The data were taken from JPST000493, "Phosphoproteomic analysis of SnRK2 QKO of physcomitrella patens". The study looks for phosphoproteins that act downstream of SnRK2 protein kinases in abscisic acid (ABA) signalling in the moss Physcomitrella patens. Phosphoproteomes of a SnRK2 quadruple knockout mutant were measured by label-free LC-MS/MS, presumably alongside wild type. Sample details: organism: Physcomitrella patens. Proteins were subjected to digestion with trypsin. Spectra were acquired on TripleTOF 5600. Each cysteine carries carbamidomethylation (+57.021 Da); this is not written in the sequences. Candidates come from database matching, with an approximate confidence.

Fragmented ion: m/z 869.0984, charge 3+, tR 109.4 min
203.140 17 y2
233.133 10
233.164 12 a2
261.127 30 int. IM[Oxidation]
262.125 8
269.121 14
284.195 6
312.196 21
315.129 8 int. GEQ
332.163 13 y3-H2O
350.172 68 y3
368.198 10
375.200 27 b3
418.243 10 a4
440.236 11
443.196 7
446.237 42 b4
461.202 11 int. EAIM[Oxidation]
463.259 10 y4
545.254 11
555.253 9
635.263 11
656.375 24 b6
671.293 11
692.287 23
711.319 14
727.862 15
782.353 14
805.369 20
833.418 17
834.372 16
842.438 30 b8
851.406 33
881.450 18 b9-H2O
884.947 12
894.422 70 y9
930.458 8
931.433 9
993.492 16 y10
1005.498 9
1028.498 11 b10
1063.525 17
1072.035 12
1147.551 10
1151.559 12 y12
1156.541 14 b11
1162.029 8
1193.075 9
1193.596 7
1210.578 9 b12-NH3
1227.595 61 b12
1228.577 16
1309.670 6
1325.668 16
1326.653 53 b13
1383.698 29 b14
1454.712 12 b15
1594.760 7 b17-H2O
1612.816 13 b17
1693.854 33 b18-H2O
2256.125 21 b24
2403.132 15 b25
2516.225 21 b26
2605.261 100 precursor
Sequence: LFNAPIGEGEQAVGAGTVGSSEAIM[Oxidation]LA (almost certain, 99%)
Elemental formula: C112H181N29O40S
Calculated mass: 2604.2741 Da
Cleavages seen: 16 of 26
Peptide ends: one end was not made by the enzyme